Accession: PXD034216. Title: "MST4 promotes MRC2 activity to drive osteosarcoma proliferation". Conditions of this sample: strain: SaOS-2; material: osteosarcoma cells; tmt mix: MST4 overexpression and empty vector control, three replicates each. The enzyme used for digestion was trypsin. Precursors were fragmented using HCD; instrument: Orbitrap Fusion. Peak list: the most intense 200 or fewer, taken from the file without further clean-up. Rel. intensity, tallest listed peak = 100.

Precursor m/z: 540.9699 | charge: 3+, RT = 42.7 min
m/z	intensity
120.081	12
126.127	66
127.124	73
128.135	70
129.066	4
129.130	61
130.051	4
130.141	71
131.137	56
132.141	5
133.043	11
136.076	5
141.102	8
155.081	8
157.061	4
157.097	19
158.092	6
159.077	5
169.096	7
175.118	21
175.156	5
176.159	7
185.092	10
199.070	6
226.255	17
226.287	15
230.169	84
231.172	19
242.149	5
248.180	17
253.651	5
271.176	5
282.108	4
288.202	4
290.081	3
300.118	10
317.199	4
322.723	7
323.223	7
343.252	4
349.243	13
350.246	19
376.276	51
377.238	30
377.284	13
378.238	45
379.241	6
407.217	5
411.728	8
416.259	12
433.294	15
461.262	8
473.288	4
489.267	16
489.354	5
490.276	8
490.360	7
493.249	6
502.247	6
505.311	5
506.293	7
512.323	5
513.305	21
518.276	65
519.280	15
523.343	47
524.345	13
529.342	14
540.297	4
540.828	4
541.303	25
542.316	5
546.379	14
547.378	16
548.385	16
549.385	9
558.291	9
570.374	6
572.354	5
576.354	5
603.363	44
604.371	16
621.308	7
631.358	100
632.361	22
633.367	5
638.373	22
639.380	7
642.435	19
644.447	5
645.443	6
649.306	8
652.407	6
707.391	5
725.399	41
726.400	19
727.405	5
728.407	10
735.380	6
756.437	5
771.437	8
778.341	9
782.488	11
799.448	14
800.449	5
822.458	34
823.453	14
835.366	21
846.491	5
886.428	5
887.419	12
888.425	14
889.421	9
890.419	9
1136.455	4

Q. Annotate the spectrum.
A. 376.276 y1 | 523.343 y2 | 638.373 y3 | 725.399 y4 | 822.458 y5 | 411.728 y5^2+ | 317.199 b1 | 461.262 b3 | 518.276 b4 | 631.358 b5 | 728.407 b6 | 799.448 b7 | 707.391 y4-H2O | 603.363 a5 | 282.108 internal PSD-H2O | 300.118 internal PSD | 120.081 immonium F | 230.169 intact tag | 126.127 tag reporter | 127.124 tag reporter | 128.135 tag reporter | 129.130 tag reporter | 130.141 tag reporter | 131.137 tag reporter | 132.141 tag reporter 13C | 231.172 intact tag 13C | 519.280 b4 13C | 524.345 y2 13C | 604.371 a5 13C | 632.361 b5 13C | 633.367 b5 13C2 | 639.380 y3 13C | 726.400 y4 13C | 727.405 y4 13C2 | 800.449 b7 13C

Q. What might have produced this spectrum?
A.
1) [TMT6plex]-SSGGLPAPSDFK[TMT6plex], very high

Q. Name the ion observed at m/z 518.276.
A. Peak m/z 518.276 -> b4: the first 4 residues (SSGG), charge 1+.

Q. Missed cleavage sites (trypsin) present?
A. Zero.